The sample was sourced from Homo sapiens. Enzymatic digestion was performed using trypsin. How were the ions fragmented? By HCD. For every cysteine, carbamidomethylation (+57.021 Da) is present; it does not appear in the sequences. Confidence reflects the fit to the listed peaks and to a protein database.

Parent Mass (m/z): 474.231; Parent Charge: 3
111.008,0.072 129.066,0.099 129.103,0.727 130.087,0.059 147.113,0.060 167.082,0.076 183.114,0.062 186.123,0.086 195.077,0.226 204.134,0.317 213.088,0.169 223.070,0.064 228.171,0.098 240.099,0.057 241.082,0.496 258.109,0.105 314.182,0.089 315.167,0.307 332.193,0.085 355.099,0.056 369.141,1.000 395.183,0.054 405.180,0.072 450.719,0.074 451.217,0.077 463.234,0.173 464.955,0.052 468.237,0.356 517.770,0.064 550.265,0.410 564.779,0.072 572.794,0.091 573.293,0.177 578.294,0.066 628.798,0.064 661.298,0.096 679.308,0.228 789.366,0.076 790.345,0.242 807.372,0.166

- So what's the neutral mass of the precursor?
  By the relation M = (m/z − 1.00728) × 3, M is 1419.671 Da.

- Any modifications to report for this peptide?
  No modifications to list.

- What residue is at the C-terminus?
  The residue is lysine (K).

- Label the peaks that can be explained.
  129.10 y1-H2O; 130.09 y1-NH3; 147.11 y1; 186.12 y2-H2O; 204.13 y2; 228.17 internal VK; 240.10 internal EQ-H2O; 241.08 b2-H2O; 258.11 internal EQ; 314.18 y3-H2O; 315.17 y3-NH3; 332.19 y3; 369.14 b3-H2O; 395.18 y7-H2O^2; 463.23 y4; 468.24 y8^2; 517.77 y9^2; 550.27 y5; 572.79 y10-H2O^2; 661.30 y6-H2O; 679.31 y6; 790.35 y7-NH3; 807.37 y7

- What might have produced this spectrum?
  EEQVKQESMQGK (prob. 99%)

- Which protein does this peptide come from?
  Alsin (ALS2, Q96Q42), residues 451 to 462.